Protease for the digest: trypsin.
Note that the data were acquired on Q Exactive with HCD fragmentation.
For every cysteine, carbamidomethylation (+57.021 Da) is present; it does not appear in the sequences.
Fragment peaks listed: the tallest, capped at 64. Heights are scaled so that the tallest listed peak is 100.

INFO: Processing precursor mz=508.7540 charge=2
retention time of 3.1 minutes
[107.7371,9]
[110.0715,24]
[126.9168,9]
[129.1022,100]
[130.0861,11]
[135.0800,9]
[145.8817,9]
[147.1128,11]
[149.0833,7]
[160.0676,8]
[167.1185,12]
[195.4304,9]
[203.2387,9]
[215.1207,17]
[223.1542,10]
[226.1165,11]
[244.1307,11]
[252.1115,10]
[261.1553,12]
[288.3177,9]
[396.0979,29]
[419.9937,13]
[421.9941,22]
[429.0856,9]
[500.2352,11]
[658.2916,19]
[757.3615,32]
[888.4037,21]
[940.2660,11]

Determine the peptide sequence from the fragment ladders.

The precursor appears at m/z 508.7540 with charge 2+; its neutral mass is 1015.493 Da.

y ions: C-terminus first, starting mass water plus a proton (19.018):
y1 147.1128: +128.0950 = K
y2 261.1553: +114.0425 = N
y(n) 658.2916: +397.1363 = unidentified residues
y(n) 757.3615: +99.0699 = V
y(n) 888.4037: +131.0422 = M
Remaining mass between the last y ion and MH+: 128.10 = K

So far the sequence reads KMV<gap 397.1363>NK, with masses in place of the unread parts.

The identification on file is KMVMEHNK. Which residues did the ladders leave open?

Gap 397.1363 -> MEH (397.142)
Total: 1015.494 Da calculated, 1015.493 Da from the precursor.

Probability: 99%
Ion assignments: y1-18 = 129.1022; y6 = 757.3615; Imm-H = 110.0715; y7 = 888.4037; y5 = 658.2916; y2 = 261.1553; y1 = 147.1128; parent-17^2+ = 500.2352; y2-17 = 244.1307; y1-17 = 130.0861